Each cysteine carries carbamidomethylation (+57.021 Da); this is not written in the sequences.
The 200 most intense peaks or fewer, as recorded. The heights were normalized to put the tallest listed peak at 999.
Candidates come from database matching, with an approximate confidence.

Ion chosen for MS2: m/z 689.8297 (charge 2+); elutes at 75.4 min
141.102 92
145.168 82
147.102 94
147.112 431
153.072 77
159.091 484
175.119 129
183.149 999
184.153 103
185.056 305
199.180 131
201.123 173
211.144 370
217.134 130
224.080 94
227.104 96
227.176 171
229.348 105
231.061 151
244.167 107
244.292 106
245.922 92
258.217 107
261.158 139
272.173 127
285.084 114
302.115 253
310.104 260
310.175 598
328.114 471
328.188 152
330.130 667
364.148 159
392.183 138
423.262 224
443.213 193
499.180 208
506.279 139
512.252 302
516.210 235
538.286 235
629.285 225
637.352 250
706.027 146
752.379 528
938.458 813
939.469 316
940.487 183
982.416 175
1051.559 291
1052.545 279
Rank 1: DDPLWDVDLYK
Est. probability: 99%
Mods: none
Formula: C64H91N13O21
Backbone bonds with an ion: 9 of 10
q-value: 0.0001
Protein match: 1,3-beta-glucanosyltransferase (MMYC01_206132, A0A175W1J3)
Taxon: Madurella mycetomatis
Fragment assignments: 147.112 = y1, 159.091 = W immonium, 231.061 = b2, 310.104 = b3-H2O, 310.175 = y2, 328.114 = b3, 328.188 = int VDL, 330.130 = int DVD, 392.183 = int DLY, 423.262 = y3, 443.213 = int DVDL, 512.252 = int DPLW, 516.210 = int WDVD, 538.286 = y4, 637.352 = y5, 752.379 = y6, 938.458 = y7, 939.469 = y7 iso1

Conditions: The material is from Madurella mycetomatis. Sample conditions: strain: MM55; material: mycelia; treatment: iron limitation; time: 7 days; medium: iron-deplete yeast nitrogen base with glucose and glutamine, pH 6.5; extract: SDS lysate, FASP tryptic digest. The digesting enzyme was trypsin. Spectra were acquired by HCD fragmentation; the instrument was Q Exactive.